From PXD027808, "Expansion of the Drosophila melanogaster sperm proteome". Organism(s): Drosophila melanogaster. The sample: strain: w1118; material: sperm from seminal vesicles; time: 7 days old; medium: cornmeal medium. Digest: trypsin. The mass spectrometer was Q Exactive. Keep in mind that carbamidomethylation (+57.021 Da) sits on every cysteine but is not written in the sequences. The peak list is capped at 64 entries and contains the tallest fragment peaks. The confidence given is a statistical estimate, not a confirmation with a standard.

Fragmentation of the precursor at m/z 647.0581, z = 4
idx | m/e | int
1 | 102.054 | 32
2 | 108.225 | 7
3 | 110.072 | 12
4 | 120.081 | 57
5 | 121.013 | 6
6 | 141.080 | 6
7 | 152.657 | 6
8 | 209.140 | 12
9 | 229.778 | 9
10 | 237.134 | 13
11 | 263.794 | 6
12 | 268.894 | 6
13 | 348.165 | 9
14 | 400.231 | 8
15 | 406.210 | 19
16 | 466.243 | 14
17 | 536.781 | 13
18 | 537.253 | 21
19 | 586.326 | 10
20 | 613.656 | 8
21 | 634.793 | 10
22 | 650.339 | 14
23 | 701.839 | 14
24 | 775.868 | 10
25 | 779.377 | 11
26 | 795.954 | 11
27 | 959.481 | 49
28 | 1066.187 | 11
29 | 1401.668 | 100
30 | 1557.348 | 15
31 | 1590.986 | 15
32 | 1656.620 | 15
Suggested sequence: HVEPLM(ox)HVIVDDFEEEIMCVK
Match confidence: 90%
Formula: C113H177N27O36S3 | Monoisotopic mass: 2584.2012 Da | Precursor mass error: +0.8 ppm | Matched intensity: 68% | Cleavages seen: 9 of 20 | From protein: Male fertility factor kl5 (kl-5, Q5LJN5) | Species: Drosophila melanogaster
Peak assignments:
m/z 1401.668: b12
m/z 120.081: F immonium
m/z 959.481: b8
m/z 102.054: E immonium
m/z 537.253: y4
m/z 406.210: y3
m/z 650.339: y5
m/z 237.134: b2
m/z 536.781: b9++
m/z 209.140: a2
m/z 110.072: H immonium
m/z 779.377: y6
m/z 586.326: b10++
m/z 348.165: b3-H2O